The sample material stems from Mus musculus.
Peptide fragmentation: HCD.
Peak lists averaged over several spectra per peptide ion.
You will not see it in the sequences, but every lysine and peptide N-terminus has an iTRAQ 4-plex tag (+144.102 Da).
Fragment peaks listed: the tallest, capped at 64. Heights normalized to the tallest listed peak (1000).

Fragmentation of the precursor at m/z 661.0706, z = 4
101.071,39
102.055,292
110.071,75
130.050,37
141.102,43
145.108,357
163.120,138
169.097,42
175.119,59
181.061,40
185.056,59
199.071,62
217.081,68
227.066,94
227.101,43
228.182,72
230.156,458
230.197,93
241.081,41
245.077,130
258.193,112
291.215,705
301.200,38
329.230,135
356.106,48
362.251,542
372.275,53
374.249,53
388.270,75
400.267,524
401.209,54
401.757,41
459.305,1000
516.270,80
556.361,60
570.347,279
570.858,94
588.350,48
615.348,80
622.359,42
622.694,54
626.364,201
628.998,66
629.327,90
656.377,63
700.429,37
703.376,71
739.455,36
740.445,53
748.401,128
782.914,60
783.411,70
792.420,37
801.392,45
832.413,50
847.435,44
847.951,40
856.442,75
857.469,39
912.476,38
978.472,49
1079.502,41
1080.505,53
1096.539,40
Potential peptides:
#1 IAAPELQKGDS[+79.9663]DSEEDEPAK	0.85
#2 IAAPELQKGDSDS[+79.9663]EEDEPAK	0.10
Mods: phosphorylation on S11
Chemical formula: C100[13C]9H178N26[15N]3O44P
Calculated mass: 2640.2533 Da
Intensity explained: 76%
Order not fixed by the main ion series: P4-E5, Q7-K8, G9-D10, S11-E14
Ions assigned for the leading candidate:
101.071  imm(Q)
102.055  imm(E)
141.102  int(AP-CO)
145.108  cleaved tag
169.097  int(AP)
199.071  int(SE-H2O)
217.081  int(SE)
227.066  int(ED-H2O)
227.101  int(PE)
230.156  y3++
230.197  a1
245.077  int(ED)
258.193  b1
291.215  y1
329.230  b2
362.251  y2
372.275  a3
400.267  b3
459.305  y3
570.347  b8++
570.858  b8++ isotope
588.350  y4
626.364  b5
656.377  b10++
703.376  y5
739.455  b6
740.445  int(PELQK)
748.401  b12-H3PO4++
832.413  y6
856.442  b14-H3PO4++
978.472  b16-H3PO4++